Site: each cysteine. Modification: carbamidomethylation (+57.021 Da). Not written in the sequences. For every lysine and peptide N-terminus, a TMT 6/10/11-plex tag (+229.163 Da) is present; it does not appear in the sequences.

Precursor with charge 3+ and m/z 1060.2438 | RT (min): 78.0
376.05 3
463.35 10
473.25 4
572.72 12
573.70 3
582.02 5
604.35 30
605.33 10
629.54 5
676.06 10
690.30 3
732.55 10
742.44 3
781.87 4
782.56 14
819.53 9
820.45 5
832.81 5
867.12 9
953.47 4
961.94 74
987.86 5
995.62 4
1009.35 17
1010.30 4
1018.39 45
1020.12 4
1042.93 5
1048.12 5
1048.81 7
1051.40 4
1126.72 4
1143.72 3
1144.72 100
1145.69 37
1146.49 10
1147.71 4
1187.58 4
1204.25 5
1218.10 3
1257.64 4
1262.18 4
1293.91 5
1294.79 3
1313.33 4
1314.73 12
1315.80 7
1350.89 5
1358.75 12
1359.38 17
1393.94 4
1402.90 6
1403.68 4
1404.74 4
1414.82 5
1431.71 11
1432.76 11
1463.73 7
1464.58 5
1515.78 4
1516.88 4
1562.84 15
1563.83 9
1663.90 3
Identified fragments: 463.35 y(2) +SK | 690.30 y(4) +NL | 819.53 y(5) +E | 1144.72 y(8) +PEV | 572.72 y(8)^2+ | 1257.64 y(9) +L | 629.54 y(9)^2+ | 1314.73 y(10) +G | 1515.78 y(12) +SN | 604.35 b(3) +NFI | 676.06 b(10)^2+ | 1463.73 b(11) +L | 732.55 b(11)^2+ | 1562.84 b(12) +V | 781.87 b(12)^2+ | 1663.90 b(13) +T | 961.94 b(16)^2+ +SNG | 1018.39 b(17)^2+ +L | 1358.75 b(23)^2+ | 473.25 b(2)-18 | 867.12 b(14)-18^2+ | 1009.35 b(17)-18^2+ | 605.33 b(3) 13C | 1145.69 y(8) 13C | 1315.80 y(10) 13C | 1464.58 b(11) 13C | 1516.88 y(12) 13C | 1563.83 b(12) 13C
Call: NFIPFMNSLGLVTSNGLPEVENLSK
Assignment confidence: 99%
Chemical formula: C138[13C]8H234N32[15N]2O42S; Matched intensity: 70%; Bonds covered: 11 of 24; Source protein: Retinoblastoma-associated protein (RB1, P06400); Location: 295-319; Organism: Homo sapiens; Neutral mass: 3177.710 Da; Residues the ladder does not order: N1-I3, P4-G10, S14-N15, P18-V20, N22-L23, S24-K25

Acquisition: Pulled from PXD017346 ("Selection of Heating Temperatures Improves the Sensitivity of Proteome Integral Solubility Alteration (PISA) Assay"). Taxonomy: Homo sapiens. The protease used was trypsin. Setup: Orbitrap Fusion, CID. Fragments were measured at unit resolution, so match them within 0.5 m/z.